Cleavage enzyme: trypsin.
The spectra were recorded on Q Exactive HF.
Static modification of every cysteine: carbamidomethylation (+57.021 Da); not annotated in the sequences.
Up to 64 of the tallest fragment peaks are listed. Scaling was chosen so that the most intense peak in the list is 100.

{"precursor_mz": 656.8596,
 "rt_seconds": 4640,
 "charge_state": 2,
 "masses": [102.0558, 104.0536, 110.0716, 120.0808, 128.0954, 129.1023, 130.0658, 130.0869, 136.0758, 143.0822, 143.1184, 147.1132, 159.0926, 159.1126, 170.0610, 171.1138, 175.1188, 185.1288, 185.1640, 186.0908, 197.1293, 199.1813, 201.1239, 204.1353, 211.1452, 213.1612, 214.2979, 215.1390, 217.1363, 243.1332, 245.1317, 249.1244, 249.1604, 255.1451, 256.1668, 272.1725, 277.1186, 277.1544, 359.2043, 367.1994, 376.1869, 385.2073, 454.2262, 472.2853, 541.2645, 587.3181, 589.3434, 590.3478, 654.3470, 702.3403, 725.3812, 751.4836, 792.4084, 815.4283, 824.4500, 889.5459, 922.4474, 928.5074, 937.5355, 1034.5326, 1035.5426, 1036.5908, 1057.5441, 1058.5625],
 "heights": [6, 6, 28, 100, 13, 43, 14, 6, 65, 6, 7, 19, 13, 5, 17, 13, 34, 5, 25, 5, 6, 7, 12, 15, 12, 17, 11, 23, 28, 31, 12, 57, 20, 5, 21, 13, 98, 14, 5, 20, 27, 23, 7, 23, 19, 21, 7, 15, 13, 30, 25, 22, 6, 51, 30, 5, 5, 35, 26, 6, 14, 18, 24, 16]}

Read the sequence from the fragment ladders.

Charge 2+ and m/z 656.8596 put the neutral mass of the precursor at 1311.705 Da.

y series read C-terminus first; origin at water plus a proton (19.018):
y1 175.1188: +156.1010 = R
y2 272.1725: +97.0537 = P
y3 359.2043: +87.0318 = S
y4 472.2853: +113.0810 = L/I
y5 587.3181: +115.0328 = D
y6 702.3403: +115.0222 = D
y7 815.4283: +113.0880 = L/I
y8 928.5074: +113.0791 = L/I
y9 1057.5441: +129.0367 = E
Difference between MH+ and the last y ion: 255.17 = a gap that may be R + V (this step gives no order)

We read the b series from the N-terminus, starting from a proton (1.007):
b2 143.0822: +142.0749 = perhaps A + A
b3 256.1668: +113.0846 = L/I
b4 385.2073: +129.0405 = E

What the steps support is [gap 142.0749]LELLDDLSPR; they leave the rest open. Read L as L or I.

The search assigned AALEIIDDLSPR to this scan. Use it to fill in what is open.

142.0749 = AA (calculated 142.074)
The whole peptide comes to 1311.703 Da, against 1311.705 measured.

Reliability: 0.99
Fragment matches: 815.4283 = y7 | 928.5074 = y8 | 175.1188 = y1 | 702.3403 = y6 | 1057.5441 = y9 | 385.2073 = b4 | 472.2853 = y4 | 256.1668 = b3 | 587.3181 = y5 | 367.1994 = b4-H2O | 272.1725 = y2 | 143.0822 = b2 | 102.0558 = imm E | 255.1451 = y2-NH3 | 359.2043 = y3